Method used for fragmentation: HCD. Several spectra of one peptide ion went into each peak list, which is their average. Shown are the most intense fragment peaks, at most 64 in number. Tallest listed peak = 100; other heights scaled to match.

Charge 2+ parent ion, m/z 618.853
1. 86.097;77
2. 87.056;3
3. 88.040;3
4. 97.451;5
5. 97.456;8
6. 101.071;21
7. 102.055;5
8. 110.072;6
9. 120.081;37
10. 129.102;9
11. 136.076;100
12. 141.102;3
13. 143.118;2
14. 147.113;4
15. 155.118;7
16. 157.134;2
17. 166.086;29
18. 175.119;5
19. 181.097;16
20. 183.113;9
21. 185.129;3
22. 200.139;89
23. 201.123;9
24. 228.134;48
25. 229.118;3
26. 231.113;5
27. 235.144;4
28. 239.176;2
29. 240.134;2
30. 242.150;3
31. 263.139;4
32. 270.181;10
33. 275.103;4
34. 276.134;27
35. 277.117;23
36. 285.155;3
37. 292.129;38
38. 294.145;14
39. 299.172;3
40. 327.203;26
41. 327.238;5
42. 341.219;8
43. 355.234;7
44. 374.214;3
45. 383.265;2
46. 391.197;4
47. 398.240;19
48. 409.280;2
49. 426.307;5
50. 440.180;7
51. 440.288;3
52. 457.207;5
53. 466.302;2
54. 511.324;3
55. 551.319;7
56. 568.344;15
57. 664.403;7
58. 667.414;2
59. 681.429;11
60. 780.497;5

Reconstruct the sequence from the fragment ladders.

Precursor m/z = 618.853, charge = 2+, neutral mass = 1235.691 Da.

The y-ion series, read from the C-terminus, with a start of 19.018 (water plus a proton):
y1 166.086: +147.068 = F
y2 294.145: +128.059 = Q
y3 457.207: +163.062 = Y
Final y -> MH+: 779.49 = a gap (residues unknown)

The b series is read from the N-terminus and starts from a proton (1.007):
b2 228.134: +227.127 = tentatively A + R, or L/I + N, or Q + V, order unknown
b3 327.203: +99.069 = V
b4 398.240: +71.037 = A
b5 511.324: +113.084 = L/I
b6 568.344: +57.020 = G
b7 681.429: +113.085 = L/I
b8 780.497: +99.068 = V
The whole peptide (MH+ - H2O) lies 438.19 above the last b ion, matching a gap (residues unknown)

What the steps support is [227.127]VALGLVYQF; they leave the rest open. Any L could be I.

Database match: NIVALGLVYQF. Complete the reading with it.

NI accounts for the 227.127 gap (calc. 227.127).
The whole peptide comes to 1235.691 Da, against 1235.691 measured.

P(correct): 99%
Ion assignments: 86.10 [immonium L/I]; 87.06 [a1]; 101.07 [immonium Q]; 120.08 [immonium F]; 136.08 [immonium Y]; 157.13 [AL-CO internal]; 166.09 [y1]; 185.13 [AL internal]; 200.14 [a2]; 228.13 [b2]; 235.14 [VY-CO internal]; 242.15 [ALG internal]; 263.14 [VY internal]; 270.18 [GLV internal]; 276.13 [y2-H2O]; 277.12 [y2-NH3]; 292.13 [YQ internal]; 294.15 [y2]; 327.20 [b3]; 341.22 [VALG internal]; 355.23 [ALGL internal]; 383.27 [LGLV internal]; 391.20 [VYQ internal]; 398.24 [b4]; 440.18 [y3-NH3]; 457.21 [y3]; 511.32 [b5]; 551.32 [b6-NH3]; 568.34 [b6]; 664.40 [b7-NH3]; 681.43 [b7]; 780.50 [b8]